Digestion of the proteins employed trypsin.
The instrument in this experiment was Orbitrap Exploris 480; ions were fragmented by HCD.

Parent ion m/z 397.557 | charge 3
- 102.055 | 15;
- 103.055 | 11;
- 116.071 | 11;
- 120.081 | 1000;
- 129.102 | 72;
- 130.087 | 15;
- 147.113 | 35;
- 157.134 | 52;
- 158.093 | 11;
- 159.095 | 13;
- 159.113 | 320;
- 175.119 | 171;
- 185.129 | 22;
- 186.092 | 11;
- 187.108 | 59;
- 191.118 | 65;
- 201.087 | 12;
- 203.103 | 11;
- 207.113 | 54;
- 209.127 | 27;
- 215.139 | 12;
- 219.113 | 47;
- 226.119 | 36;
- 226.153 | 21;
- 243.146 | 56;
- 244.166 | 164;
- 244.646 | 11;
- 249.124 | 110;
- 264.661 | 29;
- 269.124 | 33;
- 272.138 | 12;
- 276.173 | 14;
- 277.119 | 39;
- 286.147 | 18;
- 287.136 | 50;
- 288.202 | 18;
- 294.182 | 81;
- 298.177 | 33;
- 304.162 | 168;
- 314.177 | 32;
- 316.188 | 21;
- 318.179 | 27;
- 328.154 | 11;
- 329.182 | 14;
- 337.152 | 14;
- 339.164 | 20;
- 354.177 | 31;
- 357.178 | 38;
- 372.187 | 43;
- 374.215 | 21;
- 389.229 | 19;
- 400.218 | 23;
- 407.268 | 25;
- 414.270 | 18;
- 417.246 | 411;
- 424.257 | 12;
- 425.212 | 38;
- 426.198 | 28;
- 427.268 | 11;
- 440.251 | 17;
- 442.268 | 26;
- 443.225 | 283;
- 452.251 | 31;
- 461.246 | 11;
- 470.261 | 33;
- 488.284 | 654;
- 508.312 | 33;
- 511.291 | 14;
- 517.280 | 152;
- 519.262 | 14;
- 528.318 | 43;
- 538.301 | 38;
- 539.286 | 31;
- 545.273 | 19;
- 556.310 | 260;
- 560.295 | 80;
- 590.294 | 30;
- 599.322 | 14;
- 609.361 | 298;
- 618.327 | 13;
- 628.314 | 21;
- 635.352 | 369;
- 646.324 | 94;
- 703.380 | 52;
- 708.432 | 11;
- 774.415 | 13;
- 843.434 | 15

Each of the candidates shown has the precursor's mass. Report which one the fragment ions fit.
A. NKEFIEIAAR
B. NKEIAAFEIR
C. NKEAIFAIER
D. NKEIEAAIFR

Choice C, NKEAIFAIER. How many b and y ions does each candidate match? 4 for A, 11 for B, 14 for C and 3 for D.

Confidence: 99%
Peaks accounted for: immonium E at 102.055; immonium F at 120.081; int. AI-CO at 157.134; y1-NH3 at 158.093; y1 at 175.119; int. AI at 185.129; int. FA-CO at 191.118; int. EA at 201.087; y3^2 at 209.127; int. FA at 219.113; b2-NH3 at 226.119; b2 at 243.146; y4^2 at 244.646; y2-NH3 at 287.136; y2 at 304.162; y5^2 at 318.179; int. KEA at 329.182; b3-H2O at 354.177; b3 at 372.187; y3-NH3 at 400.218; y3 at 417.246; b4-H2O at 425.212; b4-NH3 at 426.198; int. KEAI at 442.268; b4 at 443.225; y4 at 488.284; a5 at 528.318; b5-H2O at 538.301; b5-NH3 at 539.286; b5 at 556.310; y5-NH3 at 618.327; y5 at 635.352; b6 at 703.380; b7 at 774.415
Likely interfering peptide: SVTTIFK, 2+, precursor 398.24. Ions: y1 at 147.113; b2 at 187.108; y2 at 294.182; y3 at 407.268; y4 at 508.312; y5 at 609.361; y6 at 708.432